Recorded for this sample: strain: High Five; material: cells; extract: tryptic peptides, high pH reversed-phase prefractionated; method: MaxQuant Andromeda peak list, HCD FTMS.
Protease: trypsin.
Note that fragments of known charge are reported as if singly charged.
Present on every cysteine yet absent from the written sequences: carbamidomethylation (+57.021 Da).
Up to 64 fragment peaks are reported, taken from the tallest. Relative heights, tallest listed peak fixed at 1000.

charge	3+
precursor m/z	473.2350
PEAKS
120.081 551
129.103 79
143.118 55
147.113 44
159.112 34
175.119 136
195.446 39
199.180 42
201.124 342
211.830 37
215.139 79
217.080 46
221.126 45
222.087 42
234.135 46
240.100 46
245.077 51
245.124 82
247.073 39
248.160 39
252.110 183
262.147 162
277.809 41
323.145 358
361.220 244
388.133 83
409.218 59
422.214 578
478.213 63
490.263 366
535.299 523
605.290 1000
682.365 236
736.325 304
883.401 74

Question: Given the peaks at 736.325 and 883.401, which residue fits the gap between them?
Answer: The difference is 147.076, which corresponds to phenylalanine (F), residue mass 147.068.

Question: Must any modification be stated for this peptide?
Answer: No, none to report.

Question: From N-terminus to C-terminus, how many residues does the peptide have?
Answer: Number of residues: 12.

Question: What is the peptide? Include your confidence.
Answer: NHAVIFMDEVSR (firm, 99%)

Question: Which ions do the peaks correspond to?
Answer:
m/z 605.290: y5
m/z 422.214: b4
m/z 120.081: immonium F
m/z 535.299: b5
m/z 490.263: y4
m/z 323.145: b3
m/z 736.325: y6
m/z 361.220: y3
m/z 682.365: b6
m/z 252.110: b2
m/z 262.147: y2
m/z 175.119: y1
m/z 245.124: y2-NH3
m/z 883.401: y7
m/z 245.077: internal DE
m/z 217.080: internal DE-CO
m/z 247.073: internal MD